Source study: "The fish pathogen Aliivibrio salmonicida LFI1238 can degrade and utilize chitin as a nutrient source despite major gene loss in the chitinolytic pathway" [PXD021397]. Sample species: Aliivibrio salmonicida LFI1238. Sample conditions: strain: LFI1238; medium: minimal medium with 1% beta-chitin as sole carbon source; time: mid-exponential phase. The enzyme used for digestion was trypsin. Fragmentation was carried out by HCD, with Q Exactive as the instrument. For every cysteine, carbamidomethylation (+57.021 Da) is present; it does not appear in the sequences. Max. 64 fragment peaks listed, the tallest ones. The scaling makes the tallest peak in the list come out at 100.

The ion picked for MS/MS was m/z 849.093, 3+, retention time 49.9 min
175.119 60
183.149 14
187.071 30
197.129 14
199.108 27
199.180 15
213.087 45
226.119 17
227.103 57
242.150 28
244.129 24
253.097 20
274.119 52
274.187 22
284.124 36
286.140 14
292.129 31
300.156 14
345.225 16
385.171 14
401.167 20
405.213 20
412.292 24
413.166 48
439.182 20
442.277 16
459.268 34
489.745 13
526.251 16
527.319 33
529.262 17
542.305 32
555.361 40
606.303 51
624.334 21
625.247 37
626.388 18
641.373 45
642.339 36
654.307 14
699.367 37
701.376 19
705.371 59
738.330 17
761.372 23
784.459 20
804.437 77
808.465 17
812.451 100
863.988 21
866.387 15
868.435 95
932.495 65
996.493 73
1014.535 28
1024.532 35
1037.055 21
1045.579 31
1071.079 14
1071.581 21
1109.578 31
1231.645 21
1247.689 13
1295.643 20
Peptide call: ADVDKIGIPDPEGELQYVM(+15.99)NAVR
Conf.: 99%
Mods: oxidation on M19
Formula: C110H177N29O38S
Matched intensity: 77%
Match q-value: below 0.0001
Matched peaks:
m/z 175.119: y1
m/z 187.071: b2
m/z 199.108: int PE-CO
m/z 213.087: int PD
m/z 227.103: int PE
m/z 242.150: int LQ
m/z 244.129: int DK
m/z 274.187: y2
m/z 284.124: int PEG
m/z 286.140: b3
m/z 292.129: int QY
m/z 300.156: int GEL
m/z 345.225: y3
m/z 401.167: b4
m/z 405.213: int LQY
m/z 412.292: int KIGI
m/z 413.166: int PEGE
m/z 439.182: int PDPE
m/z 459.268: y4
m/z 526.251: int PEGEL
m/z 529.262: b5
m/z 542.305: y5-CH4SO
m/z 606.303: y5
m/z 624.334: b6-H2O
m/z 625.247: int PDPEGE
m/z 641.373: y6-CH4SO
m/z 642.339: b6
m/z 654.307: int PEGELQ
m/z 699.367: b7
m/z 705.371: y6
m/z 761.372: y13(2+)
m/z 784.459: a8
m/z 804.437: y7-CH4SO
m/z 812.451: b8
m/z 868.435: y7
m/z 932.495: y8-CH4SO
m/z 996.493: y8
m/z 1024.532: b10
m/z 1045.579: y9-CH4SO
m/z 1109.578: y9
m/z 1231.645: y11-CH4SO
m/z 1295.643: y11